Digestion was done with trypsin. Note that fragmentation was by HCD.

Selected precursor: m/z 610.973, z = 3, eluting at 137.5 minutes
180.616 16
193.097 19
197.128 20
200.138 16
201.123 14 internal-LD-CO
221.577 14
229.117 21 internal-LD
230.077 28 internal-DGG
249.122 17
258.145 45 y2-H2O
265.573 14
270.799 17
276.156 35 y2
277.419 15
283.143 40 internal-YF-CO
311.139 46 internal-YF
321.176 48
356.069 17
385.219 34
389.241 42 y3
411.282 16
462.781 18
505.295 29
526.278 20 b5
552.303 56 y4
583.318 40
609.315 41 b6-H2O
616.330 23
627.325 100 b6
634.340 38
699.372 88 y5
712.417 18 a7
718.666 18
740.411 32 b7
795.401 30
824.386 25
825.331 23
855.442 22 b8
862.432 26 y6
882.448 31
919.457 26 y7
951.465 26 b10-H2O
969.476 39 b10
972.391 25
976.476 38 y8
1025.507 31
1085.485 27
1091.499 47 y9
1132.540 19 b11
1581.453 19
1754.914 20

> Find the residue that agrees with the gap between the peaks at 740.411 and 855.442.
The residue matching the gap of 115.031 is aspartate (D), residue mass 115.027.

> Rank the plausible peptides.
KPGGWTLDGGYFYIEK
Posterior probability: 0.99
Other possibilities: none found

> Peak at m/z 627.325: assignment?
The peak at m/z 627.325 is b6: the first 6 residues (KPGGWT), charge 1+.

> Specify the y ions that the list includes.
y2, y3, y4, y5, y6, y7, y8 and y9.

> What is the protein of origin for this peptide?
Porin domain-containing protein (CT0893, Q8KE01), residues 302 to 317.